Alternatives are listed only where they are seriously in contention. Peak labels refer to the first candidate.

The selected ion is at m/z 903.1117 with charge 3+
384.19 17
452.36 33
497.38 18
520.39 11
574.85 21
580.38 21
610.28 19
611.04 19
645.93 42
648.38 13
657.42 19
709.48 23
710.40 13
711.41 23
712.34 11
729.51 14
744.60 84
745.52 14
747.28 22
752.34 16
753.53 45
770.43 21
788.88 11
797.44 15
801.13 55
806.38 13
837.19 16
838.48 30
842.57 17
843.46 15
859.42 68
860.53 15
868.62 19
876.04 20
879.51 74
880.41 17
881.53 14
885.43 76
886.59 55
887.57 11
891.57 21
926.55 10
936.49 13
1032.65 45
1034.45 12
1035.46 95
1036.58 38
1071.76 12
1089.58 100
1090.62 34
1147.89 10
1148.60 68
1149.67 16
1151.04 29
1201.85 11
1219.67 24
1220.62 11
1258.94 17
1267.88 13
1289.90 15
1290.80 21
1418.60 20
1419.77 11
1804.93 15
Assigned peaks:
520.39	y_4
648.38	y_5 +Q
806.38	y_7 +GT
452.36	y_8^2 +P
1032.65	y_9 +E
1089.58	y_10 +G
1289.90	y_12 +SI
837.19	y_16^2
580.38	b_5
879.51	b_8 +EAV
936.49	b_9 +G
1035.46	b_10 +V
1148.60	b_11 +I
1219.67	b_12 +A
1290.80	b_13 +A
645.93	b_13^2
1418.60	b_14 +Q
753.53	b_15^2 +S
838.48	b_17^2 +IG
1804.93	b_18 +E
1151.04	b_23^2
1201.85	b_24^2 +T
801.13	b_16-H2O^2
752.34	a_7
709.48	y_13^2 or b_6
744.60	b_15-H2O^2 or y_14^2
880.41	b_8 M+1
1036.58	b_10 M+1
1090.62	y_10 M+1
1149.67	b_11 M+1
1220.62	b_12 M+1
1419.77	b_14 M+1
Candidate sequences:
1. M(ox)VEM(ox)GEAVGVIAAQSIGEPGTQLTMR (99%)
Mods: oxidation on M1 and oxidation on M4 | Monoisotopic mass: 2706.3027 Da | Matched intensity: 61% | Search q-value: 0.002 | Measured neutral mass: 2706.313 Da

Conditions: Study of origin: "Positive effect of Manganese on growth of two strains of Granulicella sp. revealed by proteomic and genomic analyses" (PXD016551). Organism: Granulicella sp. Recorded for this sample: strain: 5B5; genome: CP046444; material: cells (cytosolic protein extract); time: day 4 of growth; medium: PSYL5 medium. Protein cleavage by trypsin. The instrument in this experiment was LTQ Orbitrap Velos; ions were fragmented by CID. Low-resolution MS/MS; allow 0.5 m/z on fragment masses.